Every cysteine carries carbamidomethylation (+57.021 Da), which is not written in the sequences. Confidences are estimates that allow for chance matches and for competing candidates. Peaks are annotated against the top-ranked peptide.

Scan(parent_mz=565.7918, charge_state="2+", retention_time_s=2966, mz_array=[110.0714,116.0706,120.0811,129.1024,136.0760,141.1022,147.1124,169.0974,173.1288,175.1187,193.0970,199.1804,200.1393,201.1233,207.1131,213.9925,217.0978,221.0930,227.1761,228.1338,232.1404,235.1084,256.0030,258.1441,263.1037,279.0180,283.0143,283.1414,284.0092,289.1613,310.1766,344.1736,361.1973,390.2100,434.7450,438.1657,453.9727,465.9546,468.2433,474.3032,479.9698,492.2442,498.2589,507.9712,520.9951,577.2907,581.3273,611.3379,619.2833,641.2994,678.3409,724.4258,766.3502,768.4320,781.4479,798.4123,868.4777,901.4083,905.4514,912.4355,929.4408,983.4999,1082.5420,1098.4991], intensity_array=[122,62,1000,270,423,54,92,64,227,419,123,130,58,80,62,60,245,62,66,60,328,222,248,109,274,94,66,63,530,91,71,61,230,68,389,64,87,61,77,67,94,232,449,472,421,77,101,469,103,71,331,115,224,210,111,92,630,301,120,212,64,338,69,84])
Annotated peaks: y_1+ = 175.1187, y_2+ = 361.1973, y_3+ = 498.2589, y_4+ = 611.3379, y_5+ = 724.4258, y_6+ = 781.4479, y_7+ = 868.4777, y_7++ = 434.7450, y_8+ = 983.4999, b_2+ = 263.1037, y_2-NH3+ = 344.1736, a_2+ = 235.1084, internal-SGL = 258.1441, Imm-H = 110.0714, Imm-F = 120.0811
Top hit: FDSGLLHWR
Probability correct: 99%
Formula: C53H75N15O13
Monoisotopic mass: 1129.5669 Da
Matched intensity: 40%
Protein's organism: Homo sapiens

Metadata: The biological material was derived from Homo sapiens. The spectra were recorded with HCD fragmentation.